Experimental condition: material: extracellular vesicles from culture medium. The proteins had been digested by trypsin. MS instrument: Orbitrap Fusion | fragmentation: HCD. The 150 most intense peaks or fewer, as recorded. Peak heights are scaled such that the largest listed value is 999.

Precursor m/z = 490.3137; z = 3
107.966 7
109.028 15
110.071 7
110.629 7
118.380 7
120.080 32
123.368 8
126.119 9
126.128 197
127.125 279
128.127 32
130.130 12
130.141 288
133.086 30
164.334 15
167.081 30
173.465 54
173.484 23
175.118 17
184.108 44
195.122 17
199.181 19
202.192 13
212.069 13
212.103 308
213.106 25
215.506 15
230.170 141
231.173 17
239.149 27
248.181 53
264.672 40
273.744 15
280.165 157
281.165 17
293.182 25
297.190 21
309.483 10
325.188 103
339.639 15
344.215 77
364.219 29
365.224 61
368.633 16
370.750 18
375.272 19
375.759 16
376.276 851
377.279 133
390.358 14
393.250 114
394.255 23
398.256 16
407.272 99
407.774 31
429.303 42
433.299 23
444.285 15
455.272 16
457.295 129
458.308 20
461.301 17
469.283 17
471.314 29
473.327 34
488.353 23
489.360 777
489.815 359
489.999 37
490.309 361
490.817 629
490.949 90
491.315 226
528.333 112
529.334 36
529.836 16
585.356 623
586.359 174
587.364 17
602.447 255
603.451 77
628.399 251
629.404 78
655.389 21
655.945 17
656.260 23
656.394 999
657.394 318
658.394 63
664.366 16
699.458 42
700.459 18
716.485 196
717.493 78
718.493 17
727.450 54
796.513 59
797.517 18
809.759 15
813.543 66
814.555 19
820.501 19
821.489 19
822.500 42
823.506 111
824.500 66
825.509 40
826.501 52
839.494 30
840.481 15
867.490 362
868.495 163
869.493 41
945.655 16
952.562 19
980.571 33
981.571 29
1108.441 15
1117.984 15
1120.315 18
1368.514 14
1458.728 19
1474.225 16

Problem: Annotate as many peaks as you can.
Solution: 126.119 (reporter ion), 126.128 (reporter ion), 127.125 (reporter ion), 128.127 (reporter ion), 130.130 (reporter ion), 130.141 (reporter ion), 184.108 (internal PN-CO), 212.103 (internal PN), 213.106 (internal PN iso1), 230.170 (intact tag), 231.173 (intact tag iso1), 325.188 (internal PNL), 344.215 (b_1), 376.276 (y_1), 377.279 (y_1 iso1), 407.272 (y_5++), 407.774 (y_5++ iso1), 429.303 (a_2), 457.295 (b_2), 528.333 (b_3), 529.334 (b_3 iso1), 585.356 (b_4), 586.359 (b_4 iso1), 587.364 (b_4 iso2), 602.447 (y_3), 603.451 (y_3 iso1), 628.399 (a_5), 629.404 (a_5 iso1), 656.394 (b_5), 657.394 (b_5 iso1), 658.394 (b_5 iso2), 699.458 (y_4-NH3), 700.459 (y_4-NH3 iso1), 716.485 (y_4), 717.493 (y_4 iso1), 718.493 (y_4 iso2), 796.513 (y_5-NH3), 797.517 (y_5-NH3 iso1), 813.543 (y_5), 839.494 (a_7), 867.490 (b_7), 868.495 (b_7 iso1), 869.493 (b_7 iso2), 980.571 (b_8), 981.571 (b_8 iso1)

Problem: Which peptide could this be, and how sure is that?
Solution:
1. (tmt)-NIAGAPNLLK(tmt) | 99%

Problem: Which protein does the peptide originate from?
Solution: Uncharacterized protein (CHLRE_09g392867v5, A0A2K3DCH9), residues 2556 to 2565; number of other genes with the same peptide: 1.

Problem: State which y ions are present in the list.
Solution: y1, y3, y4 and y5.

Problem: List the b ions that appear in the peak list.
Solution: b1, b2, b3, b4, b5, b7 and b8.

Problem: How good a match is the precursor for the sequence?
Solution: We calculate m/z 490.3132, so the error is +0.9 ppm.